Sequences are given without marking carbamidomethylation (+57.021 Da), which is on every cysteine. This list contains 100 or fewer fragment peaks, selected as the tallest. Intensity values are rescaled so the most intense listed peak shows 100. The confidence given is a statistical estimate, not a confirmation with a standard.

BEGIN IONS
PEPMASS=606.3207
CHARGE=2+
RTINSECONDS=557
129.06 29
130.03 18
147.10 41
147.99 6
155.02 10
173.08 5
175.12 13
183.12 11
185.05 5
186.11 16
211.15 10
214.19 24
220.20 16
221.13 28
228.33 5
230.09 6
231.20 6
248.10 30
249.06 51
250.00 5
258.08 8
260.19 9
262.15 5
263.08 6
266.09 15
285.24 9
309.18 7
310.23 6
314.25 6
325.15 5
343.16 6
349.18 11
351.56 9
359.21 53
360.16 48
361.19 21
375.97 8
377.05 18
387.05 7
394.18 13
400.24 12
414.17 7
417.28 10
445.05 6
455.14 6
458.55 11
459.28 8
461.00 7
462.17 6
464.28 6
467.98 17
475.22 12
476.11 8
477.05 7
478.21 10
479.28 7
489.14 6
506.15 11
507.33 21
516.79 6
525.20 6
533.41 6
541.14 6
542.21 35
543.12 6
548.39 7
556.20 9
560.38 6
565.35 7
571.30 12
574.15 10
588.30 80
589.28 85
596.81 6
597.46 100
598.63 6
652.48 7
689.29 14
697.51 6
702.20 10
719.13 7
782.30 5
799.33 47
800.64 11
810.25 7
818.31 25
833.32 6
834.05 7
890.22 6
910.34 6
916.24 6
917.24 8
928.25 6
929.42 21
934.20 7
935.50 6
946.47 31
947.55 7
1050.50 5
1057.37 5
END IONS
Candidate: QHQETINTLK
Match confidence: firm, 99%
Runners-up: none in contention
Mods: none; Theoretical neutral mass: 1210.6306 Da; Error: -3.1 ppm; Bond coverage: 9 of 9; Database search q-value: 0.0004; Source protein: Centromere-associated protein E (CENPE, Q02224); Location: 975-984; Order not shown by the fragments: none
Annotated peaks: y1-H2O 129.06 | y1 147.10 | b2-H2O 248.10 | b2-NH3 249.06 | y2 260.19 | b2 266.09 | y3-H2O 343.16 | y3 361.19 | b3-NH3 377.05 | b3 394.18 | y4 475.22 | b4-NH3 506.15 | y9 2+ 542.21 | y5-NH3 571.30 | y5 588.30 | parent-H2O 2+ 597.46 | y6 689.29 | y7 818.31 | b7-H2O 833.32 | y8-NH3 929.42 | y8 946.47 | y8 M+1 947.55

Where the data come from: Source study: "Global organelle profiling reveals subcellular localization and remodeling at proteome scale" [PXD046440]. The study's record names Homo sapiens and Human coronavirus OC43. Protease used: trypsin. Instrument: Orbitrap Fusion Lumos (fragmentation by HCD). Low-resolution MS/MS; allow 0.5 m/z on fragment masses.